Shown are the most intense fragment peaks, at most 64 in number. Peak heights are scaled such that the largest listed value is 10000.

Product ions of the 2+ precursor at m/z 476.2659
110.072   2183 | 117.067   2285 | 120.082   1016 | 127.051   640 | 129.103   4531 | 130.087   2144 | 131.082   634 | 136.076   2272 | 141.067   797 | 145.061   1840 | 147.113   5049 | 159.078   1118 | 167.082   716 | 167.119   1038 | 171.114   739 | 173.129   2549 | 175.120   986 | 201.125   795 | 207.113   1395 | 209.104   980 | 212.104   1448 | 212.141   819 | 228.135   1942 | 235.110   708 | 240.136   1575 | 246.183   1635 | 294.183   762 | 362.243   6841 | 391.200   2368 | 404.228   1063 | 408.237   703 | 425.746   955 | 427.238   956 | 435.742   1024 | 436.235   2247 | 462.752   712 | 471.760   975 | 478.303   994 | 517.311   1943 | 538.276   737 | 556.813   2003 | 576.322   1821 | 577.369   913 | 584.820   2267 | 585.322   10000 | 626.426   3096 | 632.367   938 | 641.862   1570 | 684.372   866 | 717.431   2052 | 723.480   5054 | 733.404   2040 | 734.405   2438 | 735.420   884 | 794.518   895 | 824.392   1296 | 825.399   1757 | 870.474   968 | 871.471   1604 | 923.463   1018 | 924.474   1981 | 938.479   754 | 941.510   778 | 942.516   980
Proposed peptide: YASIIAGTR (90%)
Modified residues: none
Monoisotopic mass: 950.5185 Da
Observed mass: 950.517 Da
Order not shown by the fragments: Y1-A2, S3-I4, A6-T8
Peak identities: [(136.076, "imm(Y)"), (717.431, "y7"), (517.311, "y5"), (207.113, "a2"), (404.228, "y4"), (175.120, "y1"), (235.110, "b2")]

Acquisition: Taxon: Desulfofundulus sp. TPOSR. Experimental condition: strain: TPOSR (DSM 110707); genome: GCF_011393055.1; material: cells; treatment: lactate (20 mM) as electron donor; time: mid-exponential phase. Proteins were cut into peptides with trypsin. Mass spectrometer: Orbitrap Exploris 480. Fragmentation method: HCD.